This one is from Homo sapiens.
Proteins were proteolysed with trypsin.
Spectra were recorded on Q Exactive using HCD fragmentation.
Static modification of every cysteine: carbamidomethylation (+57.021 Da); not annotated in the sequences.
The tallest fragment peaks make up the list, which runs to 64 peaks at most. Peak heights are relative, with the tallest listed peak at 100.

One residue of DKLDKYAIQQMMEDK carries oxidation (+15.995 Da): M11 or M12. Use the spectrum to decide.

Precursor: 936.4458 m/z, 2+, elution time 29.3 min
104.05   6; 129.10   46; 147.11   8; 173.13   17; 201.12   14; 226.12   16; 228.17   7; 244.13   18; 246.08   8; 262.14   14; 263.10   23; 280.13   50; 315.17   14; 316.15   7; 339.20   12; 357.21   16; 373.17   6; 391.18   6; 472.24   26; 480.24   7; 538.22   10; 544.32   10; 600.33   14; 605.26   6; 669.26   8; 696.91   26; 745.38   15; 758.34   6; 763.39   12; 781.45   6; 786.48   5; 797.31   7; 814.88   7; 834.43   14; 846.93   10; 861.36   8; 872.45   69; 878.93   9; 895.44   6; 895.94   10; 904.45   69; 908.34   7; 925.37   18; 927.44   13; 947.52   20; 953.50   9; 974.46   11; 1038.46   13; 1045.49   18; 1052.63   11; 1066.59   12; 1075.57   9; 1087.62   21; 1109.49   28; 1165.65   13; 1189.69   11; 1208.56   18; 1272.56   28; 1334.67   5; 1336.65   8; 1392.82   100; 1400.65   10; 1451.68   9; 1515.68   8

The site that agrees with y4 at 538.22 and b11 at 1334.67 is M12 and not M11. The modification is located at M12, i.e. DKLDKYAIQQMM(+15.99)EDK.

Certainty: near certain, 98%
Peak identities: 147.11 -> y1 +K | 262.14 -> y2 +D | 391.18 -> y3 +E | 538.22 -> y4 +M(+15.99) | 669.26 -> y5 +M | 797.31 -> y6 +Q | 925.37 -> y7 +Q | 1038.46 -> y8 +I | 1109.49 -> y9 +A | 1272.56 -> y10 +Y | 1400.65 -> y11 +K | 1515.68 -> y12 +D | 758.34 -> y12++ | 814.88 -> y13++ +L | 878.93 -> y14++ +K | 244.13 -> b2 +DK | 357.21 -> b3 +L | 472.24 -> b4 +D | 600.33 -> b5 +K | 763.39 -> b6 +Y | 834.43 -> b7 +A | 947.52 -> b8 +I | 1075.57 -> b9 +Q | 1334.67 -> b11 +QM | 129.10 -> y1-H2O | 373.17 -> y3-H2O | 605.26 -> y5-CH4SO | 908.34 -> y7-NH3 | 974.46 -> y8-CH4SO | 1045.49 -> y9-CH4SO | 1208.56 -> y10-CH4SO | 1336.65 -> y11-CH4SO | 1451.68 -> y12-CH4SO | 846.93 -> y14-CH4SO++ | 226.12 -> b2-H2O | 339.20 -> b3-H2O | 745.38 -> b6-H2O | 904.45 -> precursor-CH4SO++ | 927.44 -> precursor-H2O++